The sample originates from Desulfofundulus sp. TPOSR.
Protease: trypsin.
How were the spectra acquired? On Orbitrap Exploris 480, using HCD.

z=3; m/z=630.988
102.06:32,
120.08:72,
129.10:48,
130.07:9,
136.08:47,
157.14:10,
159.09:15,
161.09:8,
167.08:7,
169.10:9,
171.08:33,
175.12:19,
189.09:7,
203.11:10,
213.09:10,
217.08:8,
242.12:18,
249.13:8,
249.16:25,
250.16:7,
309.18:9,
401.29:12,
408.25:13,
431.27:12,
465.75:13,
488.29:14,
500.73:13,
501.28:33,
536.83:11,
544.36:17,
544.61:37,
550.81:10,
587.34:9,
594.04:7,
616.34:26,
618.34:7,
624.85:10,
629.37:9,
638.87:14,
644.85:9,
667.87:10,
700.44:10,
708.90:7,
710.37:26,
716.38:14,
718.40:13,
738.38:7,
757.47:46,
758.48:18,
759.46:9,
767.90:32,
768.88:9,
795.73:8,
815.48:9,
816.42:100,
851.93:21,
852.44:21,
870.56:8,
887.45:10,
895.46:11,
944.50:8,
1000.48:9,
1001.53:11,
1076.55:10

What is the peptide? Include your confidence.
TSAPDMDSLRAMVDLLR [very high]

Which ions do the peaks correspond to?
816.42: y14++ | 544.61: y14+++ | 171.08: b2-H2O | 767.90: y13++ | 710.37: y12++ | 851.93: y15++ | 175.12: y1 | 242.12: b3-H2O | 401.29: y3 | 895.46: y16++ | 587.34: y10++ | 644.85: y11++ | 161.09: a2 | 189.09: b2